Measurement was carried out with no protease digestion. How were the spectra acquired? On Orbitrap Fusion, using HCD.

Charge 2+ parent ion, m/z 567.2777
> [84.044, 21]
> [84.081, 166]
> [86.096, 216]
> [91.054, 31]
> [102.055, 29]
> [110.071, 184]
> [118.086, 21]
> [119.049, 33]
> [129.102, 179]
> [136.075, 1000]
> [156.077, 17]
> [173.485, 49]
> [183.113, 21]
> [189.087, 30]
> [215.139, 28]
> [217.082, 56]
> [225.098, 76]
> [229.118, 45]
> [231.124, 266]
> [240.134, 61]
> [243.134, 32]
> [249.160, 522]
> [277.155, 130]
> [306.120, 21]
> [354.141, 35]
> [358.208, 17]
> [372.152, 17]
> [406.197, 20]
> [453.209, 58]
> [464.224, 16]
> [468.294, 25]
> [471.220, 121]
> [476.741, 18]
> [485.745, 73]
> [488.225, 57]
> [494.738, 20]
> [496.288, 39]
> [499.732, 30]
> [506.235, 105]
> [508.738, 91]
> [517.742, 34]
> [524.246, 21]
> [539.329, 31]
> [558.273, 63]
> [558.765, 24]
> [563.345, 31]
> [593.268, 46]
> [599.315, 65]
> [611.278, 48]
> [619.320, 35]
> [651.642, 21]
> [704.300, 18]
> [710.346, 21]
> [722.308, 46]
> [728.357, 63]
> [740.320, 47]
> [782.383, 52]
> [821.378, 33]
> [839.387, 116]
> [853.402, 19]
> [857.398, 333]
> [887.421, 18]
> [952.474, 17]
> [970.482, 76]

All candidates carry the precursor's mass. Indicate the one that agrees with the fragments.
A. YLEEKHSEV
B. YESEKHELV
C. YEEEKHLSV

A

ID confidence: almost certain
Peaks accounted for: 136.075 Imm-Y; 249.160 a2; 857.398 y7; 86.096 Imm-L/I; 110.071 Imm-H; 84.081 Imm-K-NH3; 277.155 b2; 471.220 y4; 839.387 y7-H2O; 508.738 b8++; 225.098 HS internal; 970.482 y8; 485.745 y8++; 599.315 y5; 558.273 precursor-H2O++; 728.357 y6; 453.209 y4-H2O; 217.082 SE internal; 782.383 b6-H2O; 229.118 y2-H2O; 354.141 HSE internal; 243.134 LE internal; 189.087 SE-CO internal; 499.732 b8-H2O++; 102.055 Imm-E; 215.139 LE-CO internal; 558.765 precursor-NH3++; 524.246 EEKH internal; 84.044 Imm-E-H2O; 118.086 y1; 710.346 y6-H2O; 406.197 b3; 887.421 b7; 476.741 y8-H2O++; 952.474 y8-H2O